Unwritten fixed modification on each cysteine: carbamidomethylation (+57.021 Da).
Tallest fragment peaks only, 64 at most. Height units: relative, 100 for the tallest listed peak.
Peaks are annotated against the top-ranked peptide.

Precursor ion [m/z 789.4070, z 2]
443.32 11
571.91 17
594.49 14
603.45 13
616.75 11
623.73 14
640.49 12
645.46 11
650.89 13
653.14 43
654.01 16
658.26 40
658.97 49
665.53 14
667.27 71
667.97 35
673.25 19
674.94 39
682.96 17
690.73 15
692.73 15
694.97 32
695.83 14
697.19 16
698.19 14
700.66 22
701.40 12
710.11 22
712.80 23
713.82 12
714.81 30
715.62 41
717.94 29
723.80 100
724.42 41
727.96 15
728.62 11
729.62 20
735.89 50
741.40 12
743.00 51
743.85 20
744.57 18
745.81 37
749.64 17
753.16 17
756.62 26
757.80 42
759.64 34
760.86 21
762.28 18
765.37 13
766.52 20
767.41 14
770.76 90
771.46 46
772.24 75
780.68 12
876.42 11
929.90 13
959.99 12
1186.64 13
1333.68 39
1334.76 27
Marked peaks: 1333.68 is b12+ | 1334.76 is b12+ 13C | 756.62 is b7+ | 1186.64 is b11+ | 780.68 is prec-H2O++ | 443.32 is b4+
Interpretation: AIEEQGKSLDDFLL [very high]
Modified residues: none
Formula: C70H112N16O25
Precursor error: +0.6 ppm
Explained intensity: 8%
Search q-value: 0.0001
Stretches of unproven order: A1-E4, Q5-K7, S8-D11

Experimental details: Digestion enzyme: trypsin. The measurements used LTQ Orbitrap Elite as the mass spectrometer and CID for fragmentation. MS2 resolution: low (0.5 m/z tolerance).